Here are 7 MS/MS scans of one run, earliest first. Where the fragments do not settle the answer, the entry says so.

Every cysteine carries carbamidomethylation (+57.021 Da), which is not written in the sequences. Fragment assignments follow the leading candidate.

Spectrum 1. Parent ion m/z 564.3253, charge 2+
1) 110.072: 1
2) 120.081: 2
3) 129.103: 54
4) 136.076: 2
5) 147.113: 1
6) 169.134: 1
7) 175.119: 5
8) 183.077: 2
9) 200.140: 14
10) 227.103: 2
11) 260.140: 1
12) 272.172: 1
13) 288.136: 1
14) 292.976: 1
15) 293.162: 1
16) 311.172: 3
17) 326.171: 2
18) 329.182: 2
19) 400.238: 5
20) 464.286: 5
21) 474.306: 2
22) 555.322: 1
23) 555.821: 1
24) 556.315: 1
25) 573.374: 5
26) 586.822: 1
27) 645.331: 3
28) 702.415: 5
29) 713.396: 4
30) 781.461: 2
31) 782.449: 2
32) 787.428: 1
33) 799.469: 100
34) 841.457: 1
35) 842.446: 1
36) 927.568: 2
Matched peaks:
| m/z | ion |
|---|---|
| 175.119 | y(1)+ +R |
| 474.306 | y(4)+ +SLV |
| 573.374 | y(5)+ +V |
| 702.415 | y(6)+ +E |
| 799.469 | y(7)+ +P |
| 400.238 | y(7)++ |
| 927.568 | y(8)+ +K |
| 464.286 | y(8)++ |
| 329.182 | b(3)+ +[Acetyl]-SAK |
| 781.461 | y(7)-H2O+ |
| 782.449 | y(7)-NH3+ |
| 183.077 | b(2)-H2O+ |
| 311.172 | b(3)-H2O+ |
| 555.322 | precursor-H2O++ |
| 200.140 | AK internal |
| 227.103 | PE internal |
| 326.171 | PEV internal |
Proposed peptides:
- [Acetyl]-SAKPEVSLVR (prob. 0.99)
Explained intensity: 66%

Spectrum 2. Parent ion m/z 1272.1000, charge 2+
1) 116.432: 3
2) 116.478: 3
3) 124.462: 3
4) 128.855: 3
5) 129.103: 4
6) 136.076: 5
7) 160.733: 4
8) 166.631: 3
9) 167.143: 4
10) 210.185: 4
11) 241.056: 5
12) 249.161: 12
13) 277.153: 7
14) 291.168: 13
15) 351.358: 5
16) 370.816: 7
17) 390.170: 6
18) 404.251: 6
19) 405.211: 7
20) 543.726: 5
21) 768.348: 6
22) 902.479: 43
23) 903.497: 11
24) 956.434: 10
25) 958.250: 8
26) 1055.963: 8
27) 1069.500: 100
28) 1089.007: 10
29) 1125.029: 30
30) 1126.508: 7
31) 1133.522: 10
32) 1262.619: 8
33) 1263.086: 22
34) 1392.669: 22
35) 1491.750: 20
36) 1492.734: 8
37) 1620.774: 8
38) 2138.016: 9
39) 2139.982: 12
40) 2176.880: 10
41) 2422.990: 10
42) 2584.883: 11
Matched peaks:
| m/z | ion |
|---|---|
| 291.168 | y(3)+ +SGK |
| 404.251 | y(4)+ +I |
| 1392.669 | y(12)+ |
| 1491.750 | y(13)+ +V |
| 1620.774 | y(14)+ +E |
| 956.434 | y(16)++ +YQ |
| 2138.016 | y(18)+ +PE |
| 1069.500 | y(18)++ |
| 1133.522 | y(19)++ +Q |
| 277.153 | b(2)+ +LY |
| 405.211 | b(3)+ +Q |
| 1126.508 | b(18)++ |
| 129.103 | y(1)-H2O+ |
| 1125.029 | y(19)-NH3++ |
| 249.161 | a(2)+ |
| 1262.619 | precursor-H2O++ |
| 1263.086 | precursor-NH3++ |
| 136.076 | imm Y |
Proposed peptides:
- LYQPEYQEVSTEEQREEISGK selected as M+1 (prob. 0.90)
Explained intensity: 61%

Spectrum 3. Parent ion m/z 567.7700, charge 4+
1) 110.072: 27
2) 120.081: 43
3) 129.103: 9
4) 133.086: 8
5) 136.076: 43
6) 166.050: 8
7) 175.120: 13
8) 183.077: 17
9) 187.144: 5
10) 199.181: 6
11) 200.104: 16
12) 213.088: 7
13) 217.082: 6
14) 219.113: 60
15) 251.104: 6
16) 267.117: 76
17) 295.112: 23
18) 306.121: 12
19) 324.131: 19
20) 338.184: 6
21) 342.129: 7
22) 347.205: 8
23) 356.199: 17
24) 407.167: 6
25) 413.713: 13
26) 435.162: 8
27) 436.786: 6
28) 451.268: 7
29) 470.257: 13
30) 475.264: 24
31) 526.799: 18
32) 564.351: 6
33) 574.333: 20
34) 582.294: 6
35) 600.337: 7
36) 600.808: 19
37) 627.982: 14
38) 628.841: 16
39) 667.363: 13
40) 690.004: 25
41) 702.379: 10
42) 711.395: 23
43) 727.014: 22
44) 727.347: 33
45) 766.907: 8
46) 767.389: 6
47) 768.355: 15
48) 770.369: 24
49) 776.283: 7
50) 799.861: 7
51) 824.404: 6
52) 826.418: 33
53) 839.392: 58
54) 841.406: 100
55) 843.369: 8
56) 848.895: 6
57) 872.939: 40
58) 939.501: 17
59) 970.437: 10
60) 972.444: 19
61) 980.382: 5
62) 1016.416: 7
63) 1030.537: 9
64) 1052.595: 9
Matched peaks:
| m/z | ion |
|---|---|
| 175.120 | y(1)+ +R |
| 347.205 | y(3)+ +TA |
| 475.264 | y(4)+ +Q |
| 574.333 | y(5)+ +V |
| 711.395 | y(6)+ +H |
| 356.199 | y(6)++ |
| 826.418 | y(7)+ +D |
| 413.713 | y(7)++ |
| 939.501 | y(8)+ +L |
| 470.257 | y(8)++ |
| 1052.595 | y(9)+ +L |
| 526.799 | y(9)++ |
| 600.337 | y(10)++ +F |
| 628.841 | y(11)++ +G |
| 702.379 | y(12)++ +F |
| 766.907 | y(13)++ +E |
| 872.939 | y(15)++ +PD |
| 582.294 | y(15)+++ |
| 627.982 | y(16)+++ +H |
| 690.004 | y(18)+++ +GE |
| 200.104 | b(2)+ +AQ |
| 183.077 | b(2)-NH3+ |
| 306.121 | GEH-H2O internal |
| 324.131 | GEH internal |
| 342.129 | PDE internal |
| 110.072 | imm H |
| 120.081 | imm F |
Proposed peptides:
- AQGEHPDEFGFLLDHVQTAR selected as M+1 (prob. 0.90)
Explained intensity: 41%

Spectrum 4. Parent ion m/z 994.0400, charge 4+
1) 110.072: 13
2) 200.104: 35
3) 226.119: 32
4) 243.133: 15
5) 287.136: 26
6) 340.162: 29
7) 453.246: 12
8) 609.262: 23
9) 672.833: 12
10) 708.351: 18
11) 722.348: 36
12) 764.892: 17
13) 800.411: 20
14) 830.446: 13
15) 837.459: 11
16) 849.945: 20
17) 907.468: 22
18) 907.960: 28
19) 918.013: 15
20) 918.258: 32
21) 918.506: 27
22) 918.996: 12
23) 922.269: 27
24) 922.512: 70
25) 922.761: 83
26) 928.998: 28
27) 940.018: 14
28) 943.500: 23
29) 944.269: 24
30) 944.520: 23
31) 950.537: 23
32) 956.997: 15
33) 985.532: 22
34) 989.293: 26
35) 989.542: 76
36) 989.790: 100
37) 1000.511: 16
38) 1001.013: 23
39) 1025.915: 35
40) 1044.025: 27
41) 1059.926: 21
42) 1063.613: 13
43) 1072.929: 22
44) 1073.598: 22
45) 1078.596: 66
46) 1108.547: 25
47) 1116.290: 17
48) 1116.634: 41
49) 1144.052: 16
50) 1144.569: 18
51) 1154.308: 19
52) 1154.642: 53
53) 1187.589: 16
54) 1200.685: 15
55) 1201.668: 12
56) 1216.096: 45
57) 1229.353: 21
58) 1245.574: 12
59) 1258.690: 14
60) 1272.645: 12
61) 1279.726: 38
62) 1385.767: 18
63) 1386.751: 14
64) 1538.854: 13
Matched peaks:
| m/z | ion |
|---|---|
| 837.459 | y(7)+ |
| 950.537 | y(8)+ +L |
| 1063.613 | y(9)+ +I |
| 1200.685 | y(10)+ +H |
| 1385.767 | y(12)+ +GQ |
| 1116.634 | y(20)++ |
| 1279.726 | y(23)++ +PQT |
| 1025.915 | y(28)+++ |
| 1078.596 | y(30)+++ +GT |
| 1116.290 | y(31)+++ +L |
| 1154.308 | y(32)+++ +N |
| 1229.353 | y(34)+++ +PQ |
| 922.269 | y(34)++++ |
| 200.104 | b(2)+ +QA |
| 287.136 | b(3)+ +S |
| 1386.751 | b(27)++ |
| 609.262 | b(6)-NH3+ |
| 722.348 | b(7)-NH3+ |
| 989.293 | precursor-H2O++++ |
| 989.542 | precursor-NH3++++ |
| 340.162 | PQN internal |
| 453.246 | PQNL internal |
| 110.072 | imm H |
| 922.512 | y(34)++++ 13C |
| 922.761 | y(34)++++ 13C2 |
| 989.790 | precursor-NH3++++ 13C |
| 1154.642 | y(32)+++ 13C |
Proposed peptides:
- QASPQNLGTPGLLHPQTSPLLHSLVGQHILSVQQFTK selected as M+1 (prob. 0.50)
- QASPQN[Deamidated]LGTPGLLHPQTSPLLHSLVGQHILSVQQFTK (prob. 0.15)
- QASPQ[Deamidated]NLGTPGLLHPQTSPLLHSLVGQHILSVQQFTK (prob. 0.10)
- QASPQNLGTPGLLHPQ[Deamidated]TSPLLHSLVGQHILSVQQFTK (prob. 0.10)

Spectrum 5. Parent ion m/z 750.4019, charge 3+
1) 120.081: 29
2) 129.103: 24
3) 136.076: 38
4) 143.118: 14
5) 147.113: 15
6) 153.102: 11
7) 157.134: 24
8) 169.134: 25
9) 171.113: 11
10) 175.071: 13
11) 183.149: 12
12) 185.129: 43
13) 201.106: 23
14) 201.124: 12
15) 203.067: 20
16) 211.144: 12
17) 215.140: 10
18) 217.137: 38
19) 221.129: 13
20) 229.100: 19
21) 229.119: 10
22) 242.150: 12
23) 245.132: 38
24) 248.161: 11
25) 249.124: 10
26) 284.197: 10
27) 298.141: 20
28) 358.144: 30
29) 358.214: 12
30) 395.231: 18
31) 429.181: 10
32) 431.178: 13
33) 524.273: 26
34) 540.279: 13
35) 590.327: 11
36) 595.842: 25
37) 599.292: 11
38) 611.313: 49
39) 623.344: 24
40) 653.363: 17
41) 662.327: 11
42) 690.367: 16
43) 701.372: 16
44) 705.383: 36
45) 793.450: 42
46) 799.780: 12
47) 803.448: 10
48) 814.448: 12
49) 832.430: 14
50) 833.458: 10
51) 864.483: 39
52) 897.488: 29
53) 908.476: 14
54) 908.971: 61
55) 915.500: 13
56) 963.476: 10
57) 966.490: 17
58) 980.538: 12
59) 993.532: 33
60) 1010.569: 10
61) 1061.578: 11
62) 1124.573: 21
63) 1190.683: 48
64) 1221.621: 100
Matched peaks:
| m/z | ion |
|---|---|
| 147.113 | y(1)+ +K |
| 248.161 | y(2)+ +T |
| 395.231 | y(3)+ +F |
| 524.273 | y(4)+ +E |
| 623.344 | y(5)+ +V |
| 793.450 | y(7)+ +GL |
| 864.483 | y(8)+ +A |
| 993.532 | y(9)+ +E |
| 1124.573 | y(10)+ +M |
| 1221.621 | y(11)+ +P |
| 611.313 | y(11)++ |
| 245.132 | b(2)+ +LM |
| 358.214 | b(3)+ +I |
| 701.372 | b(7)+ |
| 814.448 | b(8)+ +L |
| 915.500 | b(9)+ +T |
| 129.103 | y(1)-H2O+ |
| 897.488 | b(9)-H2O+ |
| 1010.569 | b(10)-H2O+ |
| 217.137 | a(2)+ |
| 143.118 | GL-CO internal |
| 171.113 | GL internal |
| 183.149 | LP-CO internal |
| 201.106 | PM-CO internal |
| 201.124 | IS internal |
| 211.144 | LP internal |
| 215.140 | LT internal |
| 221.129 | FT-CO internal |
| 229.100 | PM internal |
| 229.119 | VE internal |
| 242.150 | QL internal |
| 249.124 | FT internal |
| 358.144 | PME internal |
| 429.181 | PMEA internal |
| 120.081 | imm F |
Proposed peptides:
- LMISAGQLTLPMEAGLVEFTK (prob. 0.99)
Explained intensity: 58%

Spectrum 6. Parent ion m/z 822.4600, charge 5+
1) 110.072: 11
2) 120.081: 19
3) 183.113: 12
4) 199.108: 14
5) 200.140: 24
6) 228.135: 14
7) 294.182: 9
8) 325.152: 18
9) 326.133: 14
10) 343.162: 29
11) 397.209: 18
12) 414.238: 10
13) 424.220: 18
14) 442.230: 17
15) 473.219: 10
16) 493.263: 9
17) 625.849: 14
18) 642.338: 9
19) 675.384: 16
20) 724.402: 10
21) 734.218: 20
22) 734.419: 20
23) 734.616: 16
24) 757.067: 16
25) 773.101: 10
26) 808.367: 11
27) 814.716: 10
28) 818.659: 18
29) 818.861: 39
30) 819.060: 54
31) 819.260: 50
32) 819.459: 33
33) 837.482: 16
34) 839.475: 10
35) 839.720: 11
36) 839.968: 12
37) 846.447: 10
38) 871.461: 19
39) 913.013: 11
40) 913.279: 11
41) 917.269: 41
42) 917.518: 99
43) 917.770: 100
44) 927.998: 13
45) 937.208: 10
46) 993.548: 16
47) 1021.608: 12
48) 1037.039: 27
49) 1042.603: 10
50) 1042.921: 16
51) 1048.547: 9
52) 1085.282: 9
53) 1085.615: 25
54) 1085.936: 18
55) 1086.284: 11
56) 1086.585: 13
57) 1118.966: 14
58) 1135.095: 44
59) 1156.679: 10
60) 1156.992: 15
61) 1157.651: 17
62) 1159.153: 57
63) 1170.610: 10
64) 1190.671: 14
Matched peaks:
| m/z | ion |
|---|---|
| 493.263 | y(5)+ |
| 808.367 | y(8)+ +AED |
| 473.219 | y(9)++ +H |
| 1159.153 | y(22)++ |
| 773.101 | y(22)+++ |
| 1042.603 | y(30)+++ |
| 1085.282 | y(32)+++ +GA |
| 1118.966 | y(33)+++ +T |
| 228.135 | b(2)+ +QV |
| 343.162 | b(3)+ +D |
| 442.230 | b(4)+ +V |
| 846.447 | b(17)++ |
| 325.152 | b(3)-H2O+ |
| 326.133 | b(3)-NH3+ |
| 424.220 | b(4)-H2O+ |
| 200.140 | a(2)+ |
| 414.238 | a(4)+ |
| 818.659 | precursor-H2O^5 |
| 818.861 | precursor-NH3^5 |
| 110.072 | imm H |
| 120.081 | imm F |
| 819.060 | precursor-NH3^5 13C |
| 819.260 | precursor-NH3^5 13C2 |
| 819.459 | precursor-NH3^5 13C3 |
| 1085.615 | y(32)+++ 13C |
Proposed peptides:
- QVDVPTLTGAFGILAAHVPTLQVLRPGLVVVHAEDGTTSK selected as M+1 (prob. 0.90)
Explained intensity: 41%

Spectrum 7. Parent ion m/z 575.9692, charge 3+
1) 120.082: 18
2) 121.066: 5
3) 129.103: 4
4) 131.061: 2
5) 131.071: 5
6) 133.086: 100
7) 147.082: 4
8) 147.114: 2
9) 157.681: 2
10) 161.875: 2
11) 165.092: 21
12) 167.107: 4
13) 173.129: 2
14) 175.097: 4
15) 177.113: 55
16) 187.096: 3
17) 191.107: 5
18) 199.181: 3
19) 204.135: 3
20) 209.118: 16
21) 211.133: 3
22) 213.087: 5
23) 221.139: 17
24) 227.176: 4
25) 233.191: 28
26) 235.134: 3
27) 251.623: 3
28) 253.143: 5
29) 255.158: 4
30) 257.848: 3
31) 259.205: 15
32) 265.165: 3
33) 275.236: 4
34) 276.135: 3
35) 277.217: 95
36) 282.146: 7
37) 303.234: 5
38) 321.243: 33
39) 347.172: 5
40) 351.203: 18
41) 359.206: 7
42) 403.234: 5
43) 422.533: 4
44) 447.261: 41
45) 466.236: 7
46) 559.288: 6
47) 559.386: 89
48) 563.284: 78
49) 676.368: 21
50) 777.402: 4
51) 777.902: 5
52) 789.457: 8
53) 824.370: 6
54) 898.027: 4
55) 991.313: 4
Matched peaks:
| m/z | ion |
|---|---|
| 147.114 | y(1)+ +K |
| 204.135 | y(2)+ +G |
| 351.203 | y(3)+ +F |
| 466.236 | y(4)+ +D |
| 563.284 | y(5)+ +P |
| 282.146 | y(5)++ |
| 676.368 | y(6)+ +I |
| 789.457 | y(7)+ +L |
| 276.135 | b(2)+ +FQ |
| 347.172 | b(3)+ +A |
| 824.370 | b(8)+ |
| 129.103 | y(1)-H2O+ |
| 120.082 | imm F |
Proposed peptides:
- FQAFAN[Deamidated]GSLLIPDFGK (prob. 0.98)
Explained intensity: 22%

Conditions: The analysed material came from Homo sapiens. The peptides result from digestion with trypsin. Acquired with HCD fragmentation.